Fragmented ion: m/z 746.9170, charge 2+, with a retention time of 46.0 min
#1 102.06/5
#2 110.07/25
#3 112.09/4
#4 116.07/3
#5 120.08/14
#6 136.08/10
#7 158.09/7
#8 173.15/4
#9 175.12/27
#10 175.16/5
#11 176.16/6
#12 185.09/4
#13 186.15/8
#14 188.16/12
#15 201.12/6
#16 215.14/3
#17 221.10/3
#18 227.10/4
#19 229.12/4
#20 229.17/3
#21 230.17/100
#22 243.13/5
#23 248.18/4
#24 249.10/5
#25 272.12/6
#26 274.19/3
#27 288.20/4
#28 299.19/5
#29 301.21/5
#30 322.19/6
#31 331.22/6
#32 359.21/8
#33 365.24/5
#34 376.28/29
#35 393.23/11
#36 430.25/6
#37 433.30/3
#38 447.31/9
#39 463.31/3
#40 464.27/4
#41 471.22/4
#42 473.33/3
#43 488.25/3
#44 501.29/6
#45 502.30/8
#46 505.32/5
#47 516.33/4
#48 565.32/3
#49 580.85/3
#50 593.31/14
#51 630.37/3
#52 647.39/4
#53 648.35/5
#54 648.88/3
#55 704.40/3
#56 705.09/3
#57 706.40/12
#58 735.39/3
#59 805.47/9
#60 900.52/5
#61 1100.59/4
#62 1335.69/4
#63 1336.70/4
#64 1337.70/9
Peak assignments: 175.12 y(1) | 488.25 y(4) | 900.52 y(8) | 1100.59 y(10) | 393.23 b(1) | 464.27 b(2) | 593.31 b(3) | 706.40 b(4) | 805.47 b(5) | 158.09 y(1)-NH3 | 471.22 y(4)-NH3 | 365.24 a(1) | 565.32 a(3) | 272.12 internal-SPS | 102.06 immonium E | 112.09 immonium R-NH3 | 136.08 immonium Y | 230.17 tag ion
Putative IDs: {"(tmt)-YAELVISPSER": 0.99}
Modifications: a TMT 6/10/11-plex tag on the N-terminus
Calculated mass: 1491.8136 Da
Share of listed intensity explained: 46%
Bond coverage: 7 of 10
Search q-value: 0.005
From protein: Titin (Ttn, A2ASS6)
Protein positions: 15238-15248
Protein's organism: Mus musculus
Termini: one end was not made by the enzyme

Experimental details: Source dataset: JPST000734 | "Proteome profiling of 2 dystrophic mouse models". The sample was obtained from Mus musculus. Conditions of this sample: strain: C57BL/6 background; material: tibialis anterior muscle; health: mixed: healthy and Duchenne muscular dystrophy models; time: 16 weeks of age; multiplexed genotypes: wild type, mdx, mdx52 (3 mice each); fraction: IEF fraction 48. Proteins were digested with trypsin. Which instrument and fragmentation? Q Exactive and HCD.